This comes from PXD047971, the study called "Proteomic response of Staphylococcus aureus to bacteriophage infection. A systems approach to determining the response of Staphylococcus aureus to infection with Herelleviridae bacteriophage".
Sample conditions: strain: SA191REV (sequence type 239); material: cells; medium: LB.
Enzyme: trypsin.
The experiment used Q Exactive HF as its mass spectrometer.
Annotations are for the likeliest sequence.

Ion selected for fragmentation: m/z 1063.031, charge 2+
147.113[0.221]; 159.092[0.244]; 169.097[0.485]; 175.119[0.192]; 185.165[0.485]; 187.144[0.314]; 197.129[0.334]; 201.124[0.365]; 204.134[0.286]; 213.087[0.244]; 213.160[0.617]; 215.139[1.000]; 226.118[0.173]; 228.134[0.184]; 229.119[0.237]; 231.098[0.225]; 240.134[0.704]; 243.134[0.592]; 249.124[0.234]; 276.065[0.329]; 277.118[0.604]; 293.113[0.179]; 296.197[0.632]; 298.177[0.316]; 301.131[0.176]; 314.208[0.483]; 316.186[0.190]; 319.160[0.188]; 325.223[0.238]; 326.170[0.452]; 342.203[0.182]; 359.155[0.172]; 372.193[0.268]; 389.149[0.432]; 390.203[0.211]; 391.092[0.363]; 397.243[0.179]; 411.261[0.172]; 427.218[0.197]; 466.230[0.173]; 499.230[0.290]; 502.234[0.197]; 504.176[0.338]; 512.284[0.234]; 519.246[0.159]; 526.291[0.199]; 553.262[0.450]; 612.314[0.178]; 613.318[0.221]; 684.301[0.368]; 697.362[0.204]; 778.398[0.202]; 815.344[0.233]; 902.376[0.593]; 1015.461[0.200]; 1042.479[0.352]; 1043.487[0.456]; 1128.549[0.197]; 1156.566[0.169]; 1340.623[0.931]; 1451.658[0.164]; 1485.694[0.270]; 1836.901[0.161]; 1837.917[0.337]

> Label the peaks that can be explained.
* 147.113 = y1
* 204.134 = y2
* 319.160 = y3
* 466.230 = y4
* 553.262 = y5
* 684.301 = y6
* 815.344 = y7
* 902.376 = y8
* 1015.461 = y9
* 1128.549 = y10
* 1340.623 = y12
* 213.160 = b2
* 314.208 = b3
* 499.230 = y9-H2O++
* 1451.658 = y13-NH3
* 296.197 = b3-H2O
* 185.165 = a2
* 298.177 = int(TLT-H2O)
* 316.186 = int(TLT)
* 326.170 = int(PDL)
* 342.203 = int(DLL)
* 359.155 = int(TEQ)
* 526.291 = int(PDLLS)

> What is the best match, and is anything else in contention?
{"IVTLTEQPDLLSMMSFDGK": 0.99}
Likely co-fragmented peptide: ELFELDC(cam)DILVPAAISNQITEDNAHDIK/3 at m/z 1061.85, with b2 243.134, b3 390.203, y4 512.284, b4 519.246, y6 697.362, y9 1042.479, y17 1836.901